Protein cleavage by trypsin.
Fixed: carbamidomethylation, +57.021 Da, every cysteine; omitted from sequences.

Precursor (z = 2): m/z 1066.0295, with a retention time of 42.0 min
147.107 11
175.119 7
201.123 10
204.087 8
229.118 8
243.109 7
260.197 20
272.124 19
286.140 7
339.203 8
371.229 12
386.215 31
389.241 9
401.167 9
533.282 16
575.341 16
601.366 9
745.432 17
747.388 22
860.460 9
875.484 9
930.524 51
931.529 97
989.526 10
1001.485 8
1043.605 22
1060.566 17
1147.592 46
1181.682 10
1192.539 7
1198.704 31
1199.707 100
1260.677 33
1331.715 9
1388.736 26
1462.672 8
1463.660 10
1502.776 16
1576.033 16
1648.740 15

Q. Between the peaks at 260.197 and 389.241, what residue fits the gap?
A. gap=129.044; residue=glutamate (E); residue mass=129.043

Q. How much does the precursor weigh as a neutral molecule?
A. First m/z − 1.00728, then × 2: 2130.044 Da.

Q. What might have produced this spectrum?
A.
#1 VDGLDENGALSANKGDSVELK: high

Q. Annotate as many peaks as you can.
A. 1147.592 (y11) | 1260.677 (y12) | 1388.736 (y14) | 747.388 (y7) | 260.197 (y2) | 272.124 (b3) | 1060.566 (y10) | 575.341 (y5) | 1502.776 (y15) | 371.229 (y3-H2O) | 989.526 (y9) | 875.484 (y8) | 401.167 (int(DGLD)) | 1331.715 (y13) | 389.241 (y3) | 243.109 (int(NGA)) | 286.140 (int(DGL))

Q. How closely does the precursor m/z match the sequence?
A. Expected m/z 1066.0293; deviation +0.2 ppm.

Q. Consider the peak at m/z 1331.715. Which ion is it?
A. m/z 1331.715 is y13: the last 13 residues (ALSANKGDSVELK), charge 1+.